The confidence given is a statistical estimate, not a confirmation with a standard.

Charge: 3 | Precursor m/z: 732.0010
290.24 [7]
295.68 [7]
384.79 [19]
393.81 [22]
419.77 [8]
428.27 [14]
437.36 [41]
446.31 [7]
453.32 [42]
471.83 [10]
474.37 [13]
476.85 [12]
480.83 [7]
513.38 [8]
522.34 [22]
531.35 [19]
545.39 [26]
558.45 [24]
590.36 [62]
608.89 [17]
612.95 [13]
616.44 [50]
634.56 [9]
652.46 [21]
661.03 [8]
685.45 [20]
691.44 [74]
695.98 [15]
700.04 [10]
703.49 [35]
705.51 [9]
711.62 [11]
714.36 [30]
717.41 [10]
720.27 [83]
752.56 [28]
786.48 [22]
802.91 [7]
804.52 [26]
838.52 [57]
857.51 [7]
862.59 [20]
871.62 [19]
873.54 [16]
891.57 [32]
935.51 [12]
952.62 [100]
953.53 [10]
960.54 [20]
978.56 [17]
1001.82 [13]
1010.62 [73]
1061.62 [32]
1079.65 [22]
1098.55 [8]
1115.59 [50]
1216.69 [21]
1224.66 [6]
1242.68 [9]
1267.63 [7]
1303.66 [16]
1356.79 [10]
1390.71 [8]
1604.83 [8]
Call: [TMT6plex]-DEAASTSSTYNFTHYDR
Posterior probability: 99%
Modifications: a TMT 6/10/11-plex tag on the N-terminus | Molecular formula: C91[13C]4H137N24[15N]O35 | Calculated monoisotopic mass: 2192.9813 Da | Share of listed intensity explained: 77% | Bond coverage: 15 of 16 | Protein match: BLOC-3 complex member HPS4 (HPS4, Q9NQG7) | Residues: 593-609 | Observed mass: 2192.981 Da
Fragment assignments:
290.24 [7] (y2)
295.68 [7] (y4 2+)
384.79 [19] (unassigned)
393.81 [22] (unassigned)
419.77 [8] (y6 2+)
428.27 [14] (unassigned)
437.36 [41] (unassigned)
446.31 [7] (unassigned)
453.32 [42] (y3)
471.83 [10] (unassigned)
474.37 [13] (b2)
476.85 [12] (y7 2+)
480.83 [7] (b8-H2O 2+)
513.38 [8] (unassigned)
522.34 [22] (unassigned)
531.35 [19] (b9-H2O 2+)
545.39 [26] (b3)
558.45 [24] (y8 2+)
590.36 [62] (y4)
608.89 [17] (y9 2+)
612.95 [13] (b10-H2O 2+)
616.44 [50] (b4)
634.56 [9] (unassigned)
652.46 [21] (y10 2+)
661.03 [8] (unassigned)
685.45 [20] (b5-H2O)
691.44 [74] (y5)
695.98 [15] (y11 2+)
700.04 [10] (unassigned)
703.49 [35] (b5)
705.51 [9] (unassigned)
711.62 [11] (unassigned)
714.36 [30] (unassigned)
717.41 [10] (unassigned)
720.27 [83] (unassigned)
752.56 [28] (b12 2+)
786.48 [22] (b6-H2O)
802.91 [7] (b13 2+)
804.52 [26] (b6)
838.52 [57] (y6)
857.51 [7] (unassigned)
862.59 [20] (b14-H2O 2+)
871.62 [19] (b14 2+)
873.54 [16] (b7-H2O)
891.57 [32] (b7)
935.51 [12] (y7-NH3)
952.62 [100] (y7)
953.53 [10] (y7 isotope)
960.54 [20] (b8-H2O)
978.56 [17] (b8)
1001.82 [13] (unassigned)
1010.62 [73] (b16 2+)
1061.62 [32] (b9-H2O)
1079.65 [22] (b9)
1098.55 [8] (y8-NH3)
1115.59 [50] (y8)
1216.69 [21] (y9)
1224.66 [6] (b10-H2O)
1242.68 [9] (b10)
1267.63 [7] (unassigned)
1303.66 [16] (y10)
1356.79 [10] (b11)
1390.71 [8] (y11)
1604.83 [8] (b13)

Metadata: Taxon: Homo sapiens. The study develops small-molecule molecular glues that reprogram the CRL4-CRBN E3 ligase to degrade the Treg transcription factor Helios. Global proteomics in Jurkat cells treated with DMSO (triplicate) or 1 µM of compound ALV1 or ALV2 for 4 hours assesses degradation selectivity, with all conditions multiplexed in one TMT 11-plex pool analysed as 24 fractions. Sample conditions: run type: fraction series; strain: Jurkat; material: cells; health: T-cell acute lymphoblastic leukemia cell line; time: 4 hours; tmt channels: vehicle (DMSO) x3, ALV1 1 µM, ALV2 1 µM; fraction: 18. Protein digestion was performed with trypsin. Instrument: Orbitrap Fusion Lumos (fragmentation by CID). MS2 resolution: low (0.5 m/z tolerance).